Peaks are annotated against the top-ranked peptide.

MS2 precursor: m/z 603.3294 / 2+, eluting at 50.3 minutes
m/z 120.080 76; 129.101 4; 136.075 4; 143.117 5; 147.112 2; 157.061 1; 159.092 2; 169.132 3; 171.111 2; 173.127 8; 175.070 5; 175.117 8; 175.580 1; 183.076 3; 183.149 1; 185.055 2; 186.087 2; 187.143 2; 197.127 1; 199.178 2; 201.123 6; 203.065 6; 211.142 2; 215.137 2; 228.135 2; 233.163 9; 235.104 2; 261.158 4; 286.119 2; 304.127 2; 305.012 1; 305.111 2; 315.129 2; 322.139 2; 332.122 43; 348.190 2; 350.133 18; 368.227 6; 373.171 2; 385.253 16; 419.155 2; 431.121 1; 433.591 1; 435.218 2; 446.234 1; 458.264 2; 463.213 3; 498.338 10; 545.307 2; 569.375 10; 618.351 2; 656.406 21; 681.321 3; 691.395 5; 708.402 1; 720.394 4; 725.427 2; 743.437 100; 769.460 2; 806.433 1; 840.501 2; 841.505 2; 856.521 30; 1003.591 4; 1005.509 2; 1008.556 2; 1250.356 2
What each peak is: {"y1": 175.117, "y3": 385.253, "y4": 498.338, "y5": 569.375, "y6": 656.406, "y7": 743.437, "y8": 856.521, "y9": 1003.591, "b2": 203.065, "b3": 350.133, "b4": 463.213, "y3-NH3": 368.227, "y7-H2O": 725.427, "b2-H2O": 185.055, "b3-H2O": 332.122, "a2": 175.070, "a3": 322.139, "internal IS-CO": 173.127, "internal LP-CO": 183.149, "internal IS": 201.123, "internal LP": 211.142, "internal FI-CO": 233.163, "internal SF": 235.104, "internal FI": 261.158, "internal SFI": 348.190, "Imm-F": 120.080}
Match: DSFISSALPLR
Estimated confidence: firm
Modified residues: none
Share of listed intensity explained: 82%
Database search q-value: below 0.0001
Protein's organism: Caenorhabditis elegans
Order not shown by the fragments: D1-S2, P9-L10

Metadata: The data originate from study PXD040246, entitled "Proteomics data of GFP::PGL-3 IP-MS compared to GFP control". Sample from Caenorhabditis elegans. Recorded for this sample: material: embryos; treatment: heat stress (26 °C); extract: GFP-Trap immunoprecipitation. The peptides result from digestion with trypsin. Acquired on Orbitrap Exploris 480 with HCD.